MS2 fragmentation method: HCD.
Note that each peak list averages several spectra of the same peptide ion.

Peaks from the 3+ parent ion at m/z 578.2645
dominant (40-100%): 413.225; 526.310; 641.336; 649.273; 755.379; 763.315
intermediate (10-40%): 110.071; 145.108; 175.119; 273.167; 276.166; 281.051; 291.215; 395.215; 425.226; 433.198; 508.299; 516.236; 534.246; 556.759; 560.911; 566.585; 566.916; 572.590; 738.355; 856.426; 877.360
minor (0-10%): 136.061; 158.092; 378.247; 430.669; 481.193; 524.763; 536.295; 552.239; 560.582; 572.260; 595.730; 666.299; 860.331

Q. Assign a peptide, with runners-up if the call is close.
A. (itraq4)-QC(cam)TDNNTNDIHTR, 0.99

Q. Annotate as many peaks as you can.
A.
110.071 → immonium H
145.108 → cleaved tag
158.092 → y1-NH3
175.119 → y1
273.167 → b1
276.166 → y2
395.215 → y3-H2O
413.225 → y3
433.198 → b2
508.299 → y4-H2O
516.236 → b3-H2O
526.310 → y4
534.246 → b3
572.260 → parent-H2O^3+
572.590 → parent-NH3^3+
641.336 → y5
649.273 → b4
738.355 → y6-NH3
755.379 → y6
763.315 → b5
856.426 → y7
860.331 → b6-NH3
877.360 → b6